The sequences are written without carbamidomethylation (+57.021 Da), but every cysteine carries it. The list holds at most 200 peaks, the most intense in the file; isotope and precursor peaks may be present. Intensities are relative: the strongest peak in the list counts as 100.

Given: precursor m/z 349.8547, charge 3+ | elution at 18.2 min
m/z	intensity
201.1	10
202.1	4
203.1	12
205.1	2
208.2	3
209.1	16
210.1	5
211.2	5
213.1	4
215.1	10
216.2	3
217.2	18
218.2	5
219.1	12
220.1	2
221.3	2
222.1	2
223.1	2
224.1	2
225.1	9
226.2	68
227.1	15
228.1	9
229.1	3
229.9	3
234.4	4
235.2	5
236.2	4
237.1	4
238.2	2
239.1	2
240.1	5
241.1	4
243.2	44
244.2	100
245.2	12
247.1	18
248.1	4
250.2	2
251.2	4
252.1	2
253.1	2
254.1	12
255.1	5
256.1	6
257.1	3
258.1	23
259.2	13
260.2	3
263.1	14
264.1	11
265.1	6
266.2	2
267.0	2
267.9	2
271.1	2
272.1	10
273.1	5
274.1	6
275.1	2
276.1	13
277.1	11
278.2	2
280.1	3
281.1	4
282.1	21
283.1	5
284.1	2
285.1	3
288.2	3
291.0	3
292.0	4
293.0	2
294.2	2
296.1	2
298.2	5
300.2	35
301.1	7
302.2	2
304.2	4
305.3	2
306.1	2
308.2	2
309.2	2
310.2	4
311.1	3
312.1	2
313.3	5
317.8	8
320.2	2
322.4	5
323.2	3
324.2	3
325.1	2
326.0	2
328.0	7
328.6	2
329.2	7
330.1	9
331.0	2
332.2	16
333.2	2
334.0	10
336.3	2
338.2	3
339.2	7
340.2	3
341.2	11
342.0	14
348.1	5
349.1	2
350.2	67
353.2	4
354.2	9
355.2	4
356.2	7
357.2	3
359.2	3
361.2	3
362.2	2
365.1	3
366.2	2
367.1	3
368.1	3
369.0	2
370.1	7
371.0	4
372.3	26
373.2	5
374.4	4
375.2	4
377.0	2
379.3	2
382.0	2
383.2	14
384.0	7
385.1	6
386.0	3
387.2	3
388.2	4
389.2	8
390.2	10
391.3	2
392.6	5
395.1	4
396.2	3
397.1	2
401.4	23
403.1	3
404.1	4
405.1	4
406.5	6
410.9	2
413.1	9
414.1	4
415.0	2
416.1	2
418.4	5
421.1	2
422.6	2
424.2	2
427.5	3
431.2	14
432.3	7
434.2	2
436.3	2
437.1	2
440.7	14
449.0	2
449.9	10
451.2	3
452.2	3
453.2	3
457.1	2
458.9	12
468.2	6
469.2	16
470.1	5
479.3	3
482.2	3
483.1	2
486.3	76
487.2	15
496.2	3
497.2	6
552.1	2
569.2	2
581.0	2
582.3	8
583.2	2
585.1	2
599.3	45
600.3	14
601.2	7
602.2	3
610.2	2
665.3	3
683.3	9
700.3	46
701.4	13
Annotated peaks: 225.1 is b4++; 226.2 is y2-H2O+; 244.2 is y2+; 247.1 is b2+; 300.2 is y5++; 372.3 is y3+; 373.2 is y3+ 13C; 401.4 is y7++; 458.9 is y8++; 486.3 is y4+; 487.2 is y4+ 13C; 599.3 is y5+; 600.3 is y5+ 13C; 700.3 is y6+; 701.4 is y6+ 13C
Candidate: MDTTINKPK
Match confidence: almost certain, 99%
Calculated monoisotopic mass: 1046.5430 Da
Error: -0.7 ppm
Explained intensity: 33%
Stretches of unproven order: P8-K9

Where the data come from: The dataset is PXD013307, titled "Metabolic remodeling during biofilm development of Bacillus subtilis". Origin (species): Bacillus subtilis subsp. subtilis NCIB 3610 = ATCC 6051 = DSM 10. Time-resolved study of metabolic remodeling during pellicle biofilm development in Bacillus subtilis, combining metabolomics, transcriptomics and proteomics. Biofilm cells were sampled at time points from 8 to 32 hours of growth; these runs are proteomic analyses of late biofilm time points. Conditions of this sample: strain: NCIB 3610; material: pellicle biofilm cells; time: 32 h. The enzyme used for digestion was trypsin. The method of fragmentation was HCD. Fragment tolerance: 0.5 m/z.